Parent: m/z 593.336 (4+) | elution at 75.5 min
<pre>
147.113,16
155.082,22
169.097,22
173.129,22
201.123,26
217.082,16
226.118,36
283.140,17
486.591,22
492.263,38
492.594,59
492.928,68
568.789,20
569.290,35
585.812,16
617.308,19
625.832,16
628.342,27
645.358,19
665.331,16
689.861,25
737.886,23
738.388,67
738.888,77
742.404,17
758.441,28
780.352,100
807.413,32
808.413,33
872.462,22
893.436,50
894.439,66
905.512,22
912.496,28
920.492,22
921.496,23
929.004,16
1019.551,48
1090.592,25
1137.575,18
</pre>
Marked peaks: 147.113: y1 +K, 742.404: y12 2+, 872.462: y14 2+ +IM(+15.99), 929.004: y15 2+ +I, 201.123: b2 +LS, 807.413: y13-NH3 2+, 920.492: y15-NH3 2+, 173.129: a2
Top hit: LSSLIIIM(+15.99)PHHVEPLERLEK 0.90
Monoisotopic mass: 2369.3141 Da; Share of listed intensity explained: 14%; Bond coverage: 5 of 19; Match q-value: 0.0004; Protein's organism: Bos taurus

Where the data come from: Organism: Bos taurus. Conditions of this sample: material: testes parenchyma. The sample was digested using trypsin. MS instrument: Q Exactive | fragmentation: HCD.